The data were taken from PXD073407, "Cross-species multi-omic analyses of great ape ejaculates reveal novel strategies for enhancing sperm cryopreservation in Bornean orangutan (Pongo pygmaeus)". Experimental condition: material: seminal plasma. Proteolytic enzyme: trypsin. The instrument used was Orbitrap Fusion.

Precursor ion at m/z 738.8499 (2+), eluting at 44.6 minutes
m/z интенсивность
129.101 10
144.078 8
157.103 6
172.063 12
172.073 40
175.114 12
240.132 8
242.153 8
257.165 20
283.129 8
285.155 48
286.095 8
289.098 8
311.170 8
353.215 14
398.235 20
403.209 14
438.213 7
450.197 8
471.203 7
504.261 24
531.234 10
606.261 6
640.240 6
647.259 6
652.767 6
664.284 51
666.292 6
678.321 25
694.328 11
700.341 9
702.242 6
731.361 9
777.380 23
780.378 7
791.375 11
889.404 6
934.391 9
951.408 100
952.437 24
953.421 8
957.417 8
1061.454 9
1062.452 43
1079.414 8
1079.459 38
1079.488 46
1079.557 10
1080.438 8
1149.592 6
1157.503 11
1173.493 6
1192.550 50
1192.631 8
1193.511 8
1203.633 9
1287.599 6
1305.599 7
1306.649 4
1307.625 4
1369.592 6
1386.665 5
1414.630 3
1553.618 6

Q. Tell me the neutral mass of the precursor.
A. The expression (m/z − 1.00728) × 2 evaluates to 1475.685 Da.

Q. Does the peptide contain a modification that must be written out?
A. Yes, modified as follows: propionamide on C6 and carbamidomethylation on C8.

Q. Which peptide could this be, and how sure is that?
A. GNLLQC(+71.04)IC(+57.02)TGNGR
Probability: 90%

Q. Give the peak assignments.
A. {"a2": 144.08, "b2": 172.07, "a3": 257.17, "b3": 285.16, "b4": 398.24, "y4": 403.21, "y5": 504.26, "y9-H2O^2": 531.23, "y6-NH3": 647.26, "y6": 664.28, "b6": 700.34, "y7": 777.38, "y8-NH3": 934.39, "y8": 951.41, "y9-H2O": 1061.45, "y9-NH3": 1062.45, "y9": 1079.46, "y10": 1192.55}